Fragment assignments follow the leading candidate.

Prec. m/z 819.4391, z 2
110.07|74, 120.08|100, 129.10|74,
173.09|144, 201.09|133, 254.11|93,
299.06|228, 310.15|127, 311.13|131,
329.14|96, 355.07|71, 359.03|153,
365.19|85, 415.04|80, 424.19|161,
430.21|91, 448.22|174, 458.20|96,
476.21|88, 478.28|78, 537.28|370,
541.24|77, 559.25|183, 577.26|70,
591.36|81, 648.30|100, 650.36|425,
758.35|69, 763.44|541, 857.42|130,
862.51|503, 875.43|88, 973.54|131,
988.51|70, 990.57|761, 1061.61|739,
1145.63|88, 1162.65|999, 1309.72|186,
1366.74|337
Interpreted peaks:
173.09  y2 +PG
310.15  y3 +H
424.19  y4 +N
537.28  y5 +L
650.36  y6 +I
763.44  y7 +I
862.51  y8 +V
990.57  y9 +Q
1061.61  y10 +A
1162.65  y11 +T
1309.72  y12 +F
1366.74  y13 +G
201.09  b2 +EA
329.14  b4 +AG
476.21  b5 +F
577.26  b6 +T
648.30  b7 +A
875.43  b9 +QV
988.51  b10 +I
973.54  y9-NH3
1145.63  y11-NH3
254.11  b3-H2O
311.13  b4-H2O
458.20  b5-H2O
559.25  b6-H2O
758.35  b8-H2O
857.42  b9-H2O
448.22  a5
365.19  internal LNH
478.28  internal ILNH
110.07  H immonium
120.08  F immonium
Best candidate: EAAGFTAQVIILNHPG (firm)
Modified residues: none
Elemental formula: C74H116N20O22
Mass error: +3.9 ppm
Bonds covered: 13 of 15
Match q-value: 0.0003
Observed mass: 1636.864 Da
Order not shown by the fragments: E1-A2, P15-G16

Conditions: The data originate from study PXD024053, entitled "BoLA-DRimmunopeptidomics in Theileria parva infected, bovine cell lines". In terms of species, the sample is from Bos taurus. Prep note: protease digestion skipped.